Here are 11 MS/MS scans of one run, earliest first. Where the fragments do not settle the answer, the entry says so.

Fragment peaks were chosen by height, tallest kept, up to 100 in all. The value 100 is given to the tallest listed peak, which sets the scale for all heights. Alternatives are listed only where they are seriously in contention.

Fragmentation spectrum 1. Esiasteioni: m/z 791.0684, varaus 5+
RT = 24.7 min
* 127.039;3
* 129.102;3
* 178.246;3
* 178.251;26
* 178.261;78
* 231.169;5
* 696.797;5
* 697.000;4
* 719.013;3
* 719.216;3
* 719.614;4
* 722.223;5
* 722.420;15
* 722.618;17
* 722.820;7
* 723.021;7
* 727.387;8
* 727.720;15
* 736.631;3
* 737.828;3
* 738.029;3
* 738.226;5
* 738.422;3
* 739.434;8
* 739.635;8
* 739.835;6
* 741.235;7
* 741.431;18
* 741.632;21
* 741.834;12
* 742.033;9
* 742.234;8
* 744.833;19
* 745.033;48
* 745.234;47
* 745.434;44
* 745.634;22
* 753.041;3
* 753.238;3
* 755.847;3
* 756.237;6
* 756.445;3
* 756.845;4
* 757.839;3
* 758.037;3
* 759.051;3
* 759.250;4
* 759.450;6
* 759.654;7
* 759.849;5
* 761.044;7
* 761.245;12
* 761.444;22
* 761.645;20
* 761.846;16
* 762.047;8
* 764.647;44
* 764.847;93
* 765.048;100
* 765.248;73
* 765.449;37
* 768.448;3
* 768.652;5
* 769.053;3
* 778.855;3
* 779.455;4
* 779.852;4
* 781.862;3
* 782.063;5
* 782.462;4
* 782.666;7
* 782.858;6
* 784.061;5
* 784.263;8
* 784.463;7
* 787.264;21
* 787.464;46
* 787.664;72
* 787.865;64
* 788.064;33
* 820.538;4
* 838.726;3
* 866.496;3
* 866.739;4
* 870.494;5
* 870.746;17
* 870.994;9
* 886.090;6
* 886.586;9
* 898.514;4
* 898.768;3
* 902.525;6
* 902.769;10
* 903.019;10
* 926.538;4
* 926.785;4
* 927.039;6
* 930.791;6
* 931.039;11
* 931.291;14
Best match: unassigned
Precursor neutral mass: 3950.306 Da

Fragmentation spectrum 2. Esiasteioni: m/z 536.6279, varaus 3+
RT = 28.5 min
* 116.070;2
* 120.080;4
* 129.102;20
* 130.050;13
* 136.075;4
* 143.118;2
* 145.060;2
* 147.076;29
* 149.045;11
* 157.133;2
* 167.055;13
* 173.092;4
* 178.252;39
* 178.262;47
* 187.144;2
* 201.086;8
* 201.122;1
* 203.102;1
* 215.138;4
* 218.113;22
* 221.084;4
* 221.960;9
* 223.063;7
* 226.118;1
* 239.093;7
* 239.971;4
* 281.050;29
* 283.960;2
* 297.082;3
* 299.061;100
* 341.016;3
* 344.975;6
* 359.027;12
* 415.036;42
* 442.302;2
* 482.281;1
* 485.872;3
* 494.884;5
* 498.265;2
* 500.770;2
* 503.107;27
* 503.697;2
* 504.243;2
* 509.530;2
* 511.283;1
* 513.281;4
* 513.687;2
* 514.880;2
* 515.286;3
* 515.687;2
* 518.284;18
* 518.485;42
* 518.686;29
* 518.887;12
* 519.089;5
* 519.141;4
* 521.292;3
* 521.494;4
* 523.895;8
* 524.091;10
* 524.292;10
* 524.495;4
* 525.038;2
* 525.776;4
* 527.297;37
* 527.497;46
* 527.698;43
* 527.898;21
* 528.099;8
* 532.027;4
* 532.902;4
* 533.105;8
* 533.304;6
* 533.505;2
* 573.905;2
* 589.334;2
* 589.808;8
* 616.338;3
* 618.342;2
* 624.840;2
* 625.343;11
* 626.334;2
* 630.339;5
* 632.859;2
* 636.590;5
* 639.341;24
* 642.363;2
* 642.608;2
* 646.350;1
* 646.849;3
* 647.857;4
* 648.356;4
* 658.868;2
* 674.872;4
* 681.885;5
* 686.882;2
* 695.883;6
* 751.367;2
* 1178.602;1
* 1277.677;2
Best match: ITKVM(+15.99)SKSSAEVIAQ (strong, 90%)
Modified residues: oxidation on M5
Error: +1.2 ppm
Intensity explained: 13%
Precursor neutral mass: 1606.862 Da
Stretches of unproven order: I1-T2, K3-V4, S6-S9, A10-E11
Peak annotations: [(130.050, "y1-NH3"), (147.076, "y1"), (187.144, "a2"), (201.086, "y2-NH3"), (215.138, "b2"), (218.113, "y2"), (442.302, "b4"), (589.334, "b5"), (589.808, "b11++"), (630.339, "y6"), (639.341, "b12++"), (686.882, "b13-H2O++"), (695.883, "b13++"), (1178.602, "b11"), (1277.677, "b12")]

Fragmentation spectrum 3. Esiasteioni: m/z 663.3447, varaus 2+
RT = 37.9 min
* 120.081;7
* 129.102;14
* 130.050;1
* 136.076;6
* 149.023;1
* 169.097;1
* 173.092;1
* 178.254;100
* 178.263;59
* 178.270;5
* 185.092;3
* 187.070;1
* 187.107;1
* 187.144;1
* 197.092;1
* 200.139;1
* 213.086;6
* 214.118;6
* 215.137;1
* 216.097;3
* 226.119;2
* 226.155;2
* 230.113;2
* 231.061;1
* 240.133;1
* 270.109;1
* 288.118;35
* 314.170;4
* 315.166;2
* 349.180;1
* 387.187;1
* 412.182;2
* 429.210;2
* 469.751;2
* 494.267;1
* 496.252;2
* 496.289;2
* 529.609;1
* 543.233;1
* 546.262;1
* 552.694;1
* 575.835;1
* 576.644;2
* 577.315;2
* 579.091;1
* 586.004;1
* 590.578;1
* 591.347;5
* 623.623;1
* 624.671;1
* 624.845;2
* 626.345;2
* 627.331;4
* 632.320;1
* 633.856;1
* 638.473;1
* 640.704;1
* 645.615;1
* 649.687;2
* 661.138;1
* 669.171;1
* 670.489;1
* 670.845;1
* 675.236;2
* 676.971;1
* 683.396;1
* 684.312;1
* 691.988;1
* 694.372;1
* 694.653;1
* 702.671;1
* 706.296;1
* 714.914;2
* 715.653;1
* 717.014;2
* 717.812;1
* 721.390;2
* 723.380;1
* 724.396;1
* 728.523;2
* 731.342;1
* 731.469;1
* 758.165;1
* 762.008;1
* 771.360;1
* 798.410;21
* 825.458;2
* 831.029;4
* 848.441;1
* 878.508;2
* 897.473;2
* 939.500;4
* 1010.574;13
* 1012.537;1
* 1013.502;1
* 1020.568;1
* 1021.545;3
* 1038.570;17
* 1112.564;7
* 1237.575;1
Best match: VNTNVPRASVPDG (strong, 95%)
Modified residues: none
Error: +1.0 ppm
Intensity explained: 27%
Precursor neutral mass: 1324.675 Da
Stretches of unproven order: V1-N2, P6-S9, P11-G13
Peak annotations: [(197.092, "b2-NH3"), (214.118, "b2"), (270.109, "y3-H2O"), (288.118, "y3"), (315.166, "b3"), (387.187, "y4"), (412.182, "b4-NH3"), (429.210, "b4"), (798.410, "y8"), (897.473, "y9"), (939.500, "b9"), (1010.574, "a10"), (1021.545, "b10-NH3"), (1038.570, "b10"), (1112.564, "y11")]

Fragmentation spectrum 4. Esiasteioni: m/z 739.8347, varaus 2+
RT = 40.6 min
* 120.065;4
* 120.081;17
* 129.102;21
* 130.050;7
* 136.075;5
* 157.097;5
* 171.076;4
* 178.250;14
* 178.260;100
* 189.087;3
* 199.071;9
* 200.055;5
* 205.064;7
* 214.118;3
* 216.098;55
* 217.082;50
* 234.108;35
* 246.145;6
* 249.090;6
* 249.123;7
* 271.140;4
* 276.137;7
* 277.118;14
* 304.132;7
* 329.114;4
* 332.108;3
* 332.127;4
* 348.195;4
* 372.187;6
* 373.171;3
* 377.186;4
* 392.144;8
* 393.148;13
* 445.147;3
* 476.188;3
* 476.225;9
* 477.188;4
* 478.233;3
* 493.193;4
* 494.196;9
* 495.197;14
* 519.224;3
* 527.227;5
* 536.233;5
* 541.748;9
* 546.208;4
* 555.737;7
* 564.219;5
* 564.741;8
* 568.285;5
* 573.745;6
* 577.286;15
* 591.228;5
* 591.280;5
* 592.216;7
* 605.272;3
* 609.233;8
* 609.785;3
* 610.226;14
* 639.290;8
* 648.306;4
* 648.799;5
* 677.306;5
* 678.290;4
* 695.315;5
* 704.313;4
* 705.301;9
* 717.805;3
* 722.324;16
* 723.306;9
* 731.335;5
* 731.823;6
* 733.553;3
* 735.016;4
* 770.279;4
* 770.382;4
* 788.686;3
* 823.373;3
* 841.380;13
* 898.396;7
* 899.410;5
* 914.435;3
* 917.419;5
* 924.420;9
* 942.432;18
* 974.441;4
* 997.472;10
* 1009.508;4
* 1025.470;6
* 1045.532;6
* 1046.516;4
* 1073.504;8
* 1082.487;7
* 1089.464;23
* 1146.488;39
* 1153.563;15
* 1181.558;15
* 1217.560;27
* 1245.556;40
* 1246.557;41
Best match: GDFRYTTTM(+15.99)GVNT (very strong, 99%)
Modified residues: oxidation on M9
Error: +2.8 ppm
Intensity explained: 49%
Precursor neutral mass: 1477.655 Da
Stretches of unproven order: G1-R4
Peak annotations: [(120.065, "y1"), (120.081, "immonium F"), (136.075, "immonium Y"), (216.098, "y2-H2O"), (217.082, "y2-NH3"), (234.108, "y2"), (271.140, "internal-GVN"), (304.132, "internal-M(+15.99)GV"), (372.187, "y4-H2O"), (373.171, "y4-NH3"), (476.225, "b4"), (519.224, "y5-H2O"), (536.233, "b9-H2O++"), (564.741, "b10-H2O++"), (568.285, "internal-FRYT"), (573.745, "b10++"), (639.290, "b5"), (722.324, "b6-H2O"), (723.306, "b6-NH3"), (823.373, "b7-H2O"), (841.380, "b7"), (914.435, "a8"), (924.420, "b8-H2O"), (942.432, "b8"), (1025.470, "b9-CH4SO"), (1082.487, "b10-CH4SO"), (1089.464, "b9"), (1146.488, "b10"), (1181.558, "b11-CH4SO"), (1217.560, "a11"), (1245.556, "b11"), (1246.557, "b11 M+1")]

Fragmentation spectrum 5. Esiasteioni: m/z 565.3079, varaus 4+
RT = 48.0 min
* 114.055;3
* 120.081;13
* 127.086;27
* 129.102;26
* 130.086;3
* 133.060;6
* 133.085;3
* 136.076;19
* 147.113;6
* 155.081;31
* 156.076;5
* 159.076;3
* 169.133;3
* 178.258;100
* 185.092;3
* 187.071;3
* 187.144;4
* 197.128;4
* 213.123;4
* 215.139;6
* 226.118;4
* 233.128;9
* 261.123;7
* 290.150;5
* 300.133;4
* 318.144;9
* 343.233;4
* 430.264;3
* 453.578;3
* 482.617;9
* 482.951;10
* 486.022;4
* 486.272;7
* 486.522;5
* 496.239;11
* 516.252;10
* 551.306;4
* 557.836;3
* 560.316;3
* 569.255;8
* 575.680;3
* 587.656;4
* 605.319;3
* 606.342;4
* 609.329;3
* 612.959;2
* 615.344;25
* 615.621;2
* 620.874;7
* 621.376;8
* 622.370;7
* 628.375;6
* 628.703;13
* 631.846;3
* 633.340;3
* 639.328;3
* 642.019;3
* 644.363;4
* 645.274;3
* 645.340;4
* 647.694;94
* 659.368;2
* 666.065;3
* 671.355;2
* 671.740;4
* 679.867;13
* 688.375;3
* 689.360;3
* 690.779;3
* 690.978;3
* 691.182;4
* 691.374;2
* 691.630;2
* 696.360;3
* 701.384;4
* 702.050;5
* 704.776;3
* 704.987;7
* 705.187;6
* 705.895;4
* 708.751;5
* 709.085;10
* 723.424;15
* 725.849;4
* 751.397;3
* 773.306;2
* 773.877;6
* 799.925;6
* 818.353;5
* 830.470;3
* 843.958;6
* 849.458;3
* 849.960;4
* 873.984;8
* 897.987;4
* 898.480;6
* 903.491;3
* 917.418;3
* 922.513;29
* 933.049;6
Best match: GPYPPSVDWRKKGNFVSPVK (strong, 90%)
Modified residues: none
Error: +0.8 ppm
Intensity explained: 51%
Precursor neutral mass: 2257.202 Da
Stretches of unproven order: G1-P2, V7-D8, W9-V16, P18-V19
Peak annotations: [(120.081, "immonium F"), (127.086, "a2"), (129.102, "y1-H2O"), (130.086, "y1-NH3"), (136.076, "immonium Y"), (147.113, "y1"), (155.081, "b2"), (169.133, "internal-PV-CO"), (185.092, "internal-PS"), (197.128, "internal-PV"), (233.128, "internal-PY-CO"), (261.123, "internal-PY"), (290.150, "a3"), (300.133, "b3-H2O"), (318.144, "b3"), (343.233, "y3"), (430.264, "y4"), (482.617, "y12+++"), (482.951, "y12+++ M+1"), (486.022, "y17++++"), (486.272, "y17++++ M+1"), (486.522, "y17++++ M+2"), (496.239, "internal-PPSVD"), (615.344, "y16+++"), (621.376, "y11-H2O++"), (639.328, "b17+++"), (647.694, "y17+++"), (702.050, "y18+++"), (723.424, "y12++"), (830.470, "y14++"), (873.984, "y15++"), (922.513, "y16++")]

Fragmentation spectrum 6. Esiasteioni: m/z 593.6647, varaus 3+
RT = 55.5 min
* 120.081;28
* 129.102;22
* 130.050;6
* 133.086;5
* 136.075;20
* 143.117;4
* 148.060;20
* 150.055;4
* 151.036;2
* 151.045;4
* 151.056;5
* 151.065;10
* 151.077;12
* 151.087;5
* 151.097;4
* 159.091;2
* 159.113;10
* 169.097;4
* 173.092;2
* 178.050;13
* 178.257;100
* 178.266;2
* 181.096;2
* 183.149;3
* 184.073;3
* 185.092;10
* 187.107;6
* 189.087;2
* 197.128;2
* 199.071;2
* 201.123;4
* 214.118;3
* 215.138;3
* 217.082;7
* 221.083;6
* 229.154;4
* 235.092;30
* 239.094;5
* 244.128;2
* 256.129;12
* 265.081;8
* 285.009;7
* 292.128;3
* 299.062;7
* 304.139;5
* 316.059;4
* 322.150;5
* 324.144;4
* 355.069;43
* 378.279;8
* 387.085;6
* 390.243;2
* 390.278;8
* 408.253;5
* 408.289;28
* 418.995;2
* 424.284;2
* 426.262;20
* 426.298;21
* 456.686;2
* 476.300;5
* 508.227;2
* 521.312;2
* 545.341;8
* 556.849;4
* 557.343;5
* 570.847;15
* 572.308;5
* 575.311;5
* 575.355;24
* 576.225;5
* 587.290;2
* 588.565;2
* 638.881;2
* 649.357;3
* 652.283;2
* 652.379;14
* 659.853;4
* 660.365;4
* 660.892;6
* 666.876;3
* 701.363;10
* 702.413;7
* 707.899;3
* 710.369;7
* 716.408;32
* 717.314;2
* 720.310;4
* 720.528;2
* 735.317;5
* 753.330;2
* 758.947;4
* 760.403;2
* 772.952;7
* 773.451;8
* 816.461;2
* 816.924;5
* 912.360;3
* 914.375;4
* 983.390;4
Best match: LPGRKYIVNVYQISE (strong, 90%)
Modified residues: none
Error: -0.2 ppm
Intensity explained: 21%
Precursor neutral mass: 1777.972 Da
Stretches of unproven order: L1-N9
Peak annotations: [(130.050, "y1-H2O"), (136.075, "immonium Y"), (148.060, "y1"), (183.149, "a2"), (217.082, "y2-H2O"), (235.092, "y2"), (521.312, "b9++"), (570.847, "b10++"), (652.379, "b11++"), (707.899, "b12-NH3++"), (716.408, "b12++"), (772.952, "b13++"), (773.451, "b13++ M+1"), (816.461, "b14++")]

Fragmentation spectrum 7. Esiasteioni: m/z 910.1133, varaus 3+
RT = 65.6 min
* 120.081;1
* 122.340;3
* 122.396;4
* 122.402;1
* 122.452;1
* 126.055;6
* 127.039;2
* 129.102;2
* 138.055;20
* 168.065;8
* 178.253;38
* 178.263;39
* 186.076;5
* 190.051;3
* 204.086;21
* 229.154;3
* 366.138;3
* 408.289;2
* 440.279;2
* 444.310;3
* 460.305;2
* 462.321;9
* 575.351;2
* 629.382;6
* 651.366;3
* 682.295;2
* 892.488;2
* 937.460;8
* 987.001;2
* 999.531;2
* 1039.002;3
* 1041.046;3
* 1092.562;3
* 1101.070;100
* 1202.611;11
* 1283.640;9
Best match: no peptide assigned
Precursor neutral mass: 2727.318 Da

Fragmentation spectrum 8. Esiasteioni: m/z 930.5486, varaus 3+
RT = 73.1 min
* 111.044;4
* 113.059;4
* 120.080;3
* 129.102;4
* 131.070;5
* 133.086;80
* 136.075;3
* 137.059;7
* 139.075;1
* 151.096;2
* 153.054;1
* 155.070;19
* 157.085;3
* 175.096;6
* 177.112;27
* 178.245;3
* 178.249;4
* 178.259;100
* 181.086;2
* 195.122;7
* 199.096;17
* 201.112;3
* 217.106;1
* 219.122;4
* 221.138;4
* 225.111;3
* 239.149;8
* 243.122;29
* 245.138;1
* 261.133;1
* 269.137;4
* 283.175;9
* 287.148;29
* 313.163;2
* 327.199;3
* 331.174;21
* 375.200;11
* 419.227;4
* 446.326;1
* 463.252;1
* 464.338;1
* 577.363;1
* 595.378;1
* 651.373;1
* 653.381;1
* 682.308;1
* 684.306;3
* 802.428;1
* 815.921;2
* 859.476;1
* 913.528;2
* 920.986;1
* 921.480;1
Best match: no peptide assigned
Precursor neutral mass: 2788.624 Da

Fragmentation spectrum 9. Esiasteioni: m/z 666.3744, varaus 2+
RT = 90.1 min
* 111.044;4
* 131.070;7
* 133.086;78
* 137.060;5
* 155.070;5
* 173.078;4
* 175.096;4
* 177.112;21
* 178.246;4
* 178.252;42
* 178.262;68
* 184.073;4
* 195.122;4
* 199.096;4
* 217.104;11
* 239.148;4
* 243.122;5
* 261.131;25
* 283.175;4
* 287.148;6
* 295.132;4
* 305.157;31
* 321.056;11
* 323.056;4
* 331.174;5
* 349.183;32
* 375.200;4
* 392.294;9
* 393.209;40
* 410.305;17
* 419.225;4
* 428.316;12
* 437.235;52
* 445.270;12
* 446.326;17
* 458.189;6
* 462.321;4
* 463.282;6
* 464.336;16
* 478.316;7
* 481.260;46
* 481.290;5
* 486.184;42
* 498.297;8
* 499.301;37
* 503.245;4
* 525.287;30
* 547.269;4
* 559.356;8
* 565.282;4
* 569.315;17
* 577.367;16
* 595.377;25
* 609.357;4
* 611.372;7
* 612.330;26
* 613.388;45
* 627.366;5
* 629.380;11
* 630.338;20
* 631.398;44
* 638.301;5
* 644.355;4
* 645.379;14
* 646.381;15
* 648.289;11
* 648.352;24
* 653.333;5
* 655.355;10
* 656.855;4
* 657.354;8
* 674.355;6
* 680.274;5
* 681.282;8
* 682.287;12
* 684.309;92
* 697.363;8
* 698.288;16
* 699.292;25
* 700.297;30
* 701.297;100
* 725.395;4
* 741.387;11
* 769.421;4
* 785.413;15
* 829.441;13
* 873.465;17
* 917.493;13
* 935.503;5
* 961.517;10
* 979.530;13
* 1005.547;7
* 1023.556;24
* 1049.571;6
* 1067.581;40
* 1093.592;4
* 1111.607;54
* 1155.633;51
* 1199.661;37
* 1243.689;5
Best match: not identified
Precursor neutral mass: 1330.734 Da

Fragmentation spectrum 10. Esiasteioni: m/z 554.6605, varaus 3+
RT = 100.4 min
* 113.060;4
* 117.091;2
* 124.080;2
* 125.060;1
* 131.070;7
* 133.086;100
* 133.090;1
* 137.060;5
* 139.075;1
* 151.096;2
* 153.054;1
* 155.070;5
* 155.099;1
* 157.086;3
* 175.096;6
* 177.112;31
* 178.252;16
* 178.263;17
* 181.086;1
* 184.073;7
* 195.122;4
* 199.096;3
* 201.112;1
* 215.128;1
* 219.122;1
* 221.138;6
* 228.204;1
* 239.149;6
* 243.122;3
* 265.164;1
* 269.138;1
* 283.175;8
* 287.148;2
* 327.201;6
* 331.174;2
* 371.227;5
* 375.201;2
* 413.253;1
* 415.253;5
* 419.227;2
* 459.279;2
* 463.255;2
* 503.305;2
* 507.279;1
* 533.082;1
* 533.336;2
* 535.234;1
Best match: none found
Precursor neutral mass: 1660.960 Da

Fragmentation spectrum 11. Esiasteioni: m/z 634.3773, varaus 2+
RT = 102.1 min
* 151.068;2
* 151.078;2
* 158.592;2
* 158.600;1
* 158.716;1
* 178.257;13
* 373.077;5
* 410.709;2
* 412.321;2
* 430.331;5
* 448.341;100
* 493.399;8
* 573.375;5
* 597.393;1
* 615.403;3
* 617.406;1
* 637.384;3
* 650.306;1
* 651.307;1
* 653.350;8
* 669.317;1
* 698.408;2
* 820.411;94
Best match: unknown
Precursor neutral mass: 1266.740 Da

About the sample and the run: The biological source of the sample is Homo sapiens. Sample conditions: material: brain tumor tissue; clinical group: medulloblastoma; extract: HLA class II immunoprecipitation (Tü39 and L243). Protease treatment was omitted before the peptides were measured. Note that the data were acquired on Orbitrap Fusion Lumos with HCD fragmentation.